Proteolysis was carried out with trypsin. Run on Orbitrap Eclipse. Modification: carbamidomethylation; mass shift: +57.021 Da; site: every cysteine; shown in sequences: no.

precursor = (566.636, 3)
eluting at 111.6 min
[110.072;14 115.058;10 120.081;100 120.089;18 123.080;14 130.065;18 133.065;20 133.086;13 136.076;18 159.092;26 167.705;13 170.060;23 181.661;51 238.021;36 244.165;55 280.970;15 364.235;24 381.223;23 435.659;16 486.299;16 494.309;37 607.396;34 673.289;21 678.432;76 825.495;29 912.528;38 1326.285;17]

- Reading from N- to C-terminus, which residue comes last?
  That is lysine (K).

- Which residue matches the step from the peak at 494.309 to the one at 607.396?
  That is a gap of 113.087, so it matches leucine or isoleucine (L/I) (residue mass 113.084).

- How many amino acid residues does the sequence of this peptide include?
  14 amino acid residues.

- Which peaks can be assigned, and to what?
  110.072 imm(H), 120.081 imm(F), 159.092 imm(W), 244.165 y2, 364.235 int. ILH, 381.223 y3, 494.309 y4, 607.396 y5, 673.289 b5, 678.432 y6, 825.495 y7, 912.528 y8

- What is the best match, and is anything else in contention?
  WELEDLSFAILHPK (prob. 0.99)

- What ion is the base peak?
  That's imm(F) at m/z 120.081, in other words the immonium ion of phenylalanine.

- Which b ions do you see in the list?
  b5.

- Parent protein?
  Bifunctional (p)ppGpp synthase/hydrolase RelA (relA, P9WHG9), residues 186 to 199.

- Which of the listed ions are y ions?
  y2, y3, y4, y5, y6, y7 and y8.